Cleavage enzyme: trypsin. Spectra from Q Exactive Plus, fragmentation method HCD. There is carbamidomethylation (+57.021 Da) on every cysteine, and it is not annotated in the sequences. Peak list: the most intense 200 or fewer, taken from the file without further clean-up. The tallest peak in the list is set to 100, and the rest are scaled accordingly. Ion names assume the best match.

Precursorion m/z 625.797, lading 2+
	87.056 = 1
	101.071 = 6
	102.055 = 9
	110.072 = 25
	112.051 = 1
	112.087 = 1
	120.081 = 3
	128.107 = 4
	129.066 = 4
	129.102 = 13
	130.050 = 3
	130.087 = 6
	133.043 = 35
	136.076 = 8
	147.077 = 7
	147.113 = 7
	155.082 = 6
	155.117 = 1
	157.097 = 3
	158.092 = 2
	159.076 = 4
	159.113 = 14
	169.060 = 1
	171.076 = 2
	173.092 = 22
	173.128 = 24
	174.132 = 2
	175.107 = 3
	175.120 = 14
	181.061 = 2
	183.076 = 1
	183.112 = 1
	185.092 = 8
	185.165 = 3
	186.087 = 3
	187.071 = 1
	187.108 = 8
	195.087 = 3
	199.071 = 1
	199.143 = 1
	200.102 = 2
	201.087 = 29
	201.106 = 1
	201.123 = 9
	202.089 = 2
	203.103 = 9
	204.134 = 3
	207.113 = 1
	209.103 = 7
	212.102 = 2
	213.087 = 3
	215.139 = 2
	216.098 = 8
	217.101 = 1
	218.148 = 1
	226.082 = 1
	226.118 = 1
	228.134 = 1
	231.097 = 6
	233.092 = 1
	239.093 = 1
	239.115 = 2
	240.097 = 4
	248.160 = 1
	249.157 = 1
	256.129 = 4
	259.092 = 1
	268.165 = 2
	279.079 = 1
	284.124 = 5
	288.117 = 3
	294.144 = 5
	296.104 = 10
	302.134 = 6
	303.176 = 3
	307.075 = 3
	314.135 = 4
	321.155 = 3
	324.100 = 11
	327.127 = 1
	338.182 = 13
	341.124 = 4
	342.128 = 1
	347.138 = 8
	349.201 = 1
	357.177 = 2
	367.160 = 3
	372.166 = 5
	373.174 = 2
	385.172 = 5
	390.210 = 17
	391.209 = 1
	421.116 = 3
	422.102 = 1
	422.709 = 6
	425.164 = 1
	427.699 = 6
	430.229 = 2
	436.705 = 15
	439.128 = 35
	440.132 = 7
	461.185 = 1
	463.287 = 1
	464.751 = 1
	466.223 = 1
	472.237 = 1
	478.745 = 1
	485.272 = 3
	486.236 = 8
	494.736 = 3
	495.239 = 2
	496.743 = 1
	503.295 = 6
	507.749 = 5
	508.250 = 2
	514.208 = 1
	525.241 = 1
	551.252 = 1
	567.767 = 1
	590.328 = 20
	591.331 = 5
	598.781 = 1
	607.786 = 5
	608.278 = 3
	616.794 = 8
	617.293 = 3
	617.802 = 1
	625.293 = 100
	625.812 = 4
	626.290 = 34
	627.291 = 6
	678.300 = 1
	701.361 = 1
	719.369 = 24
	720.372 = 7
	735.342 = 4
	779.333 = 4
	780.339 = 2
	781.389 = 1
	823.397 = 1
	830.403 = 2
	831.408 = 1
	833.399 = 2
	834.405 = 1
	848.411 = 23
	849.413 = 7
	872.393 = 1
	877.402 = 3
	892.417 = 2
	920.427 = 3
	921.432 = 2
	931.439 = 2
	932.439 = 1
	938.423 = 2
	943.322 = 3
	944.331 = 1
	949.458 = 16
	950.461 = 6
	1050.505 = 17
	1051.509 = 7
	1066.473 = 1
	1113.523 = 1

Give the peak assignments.
175.120 = y1 +R, 303.176 = y2 +Q, 390.210 = y3 +S, 503.295 = y4 +I, 590.328 = y5 +S, 719.369 = y6 +E, 848.411 = y7 +E, 949.458 = y8 +T, 1050.505 = y9 +T, 201.087 = b2 +AE, 302.134 = b3 +T, 158.092 = y1-NH3, 701.361 = y6-H2O, 830.403 = y7-H2O, 931.439 = y8-H2O, 466.223 = y8-H2O^2, 183.076 = b2-H2O, 284.124 = b3-H2O, 385.172 = b4-H2O, 173.092 = a2, 616.794 = parent-H2O^2, 461.185 = int ETTE, 101.071 = immonium Q, 102.055 = immonium E, 112.087 = immonium R-NH3, 202.089 = b2 iso1, 391.209 = y3 iso1, 591.331 = y5 iso1, 617.293 = parent-H2O^2 iso1, 720.372 = y6 iso1, 831.408 = y7-H2O iso1, 849.413 = y7 iso1, 932.439 = y8-H2O iso1, 950.461 = y8 iso1, 1051.509 = y9 iso1

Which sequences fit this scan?
1. AETTEESISQR (99%)

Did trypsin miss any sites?
None present.

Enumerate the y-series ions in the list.
y1, y2, y3, y4, y5, y6, y7, y8 and y9.

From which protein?
non-specific serine/threonine protein kinase (GL50803_0092498, A8BVL0, Giardia intestinalis), residues 818 to 828.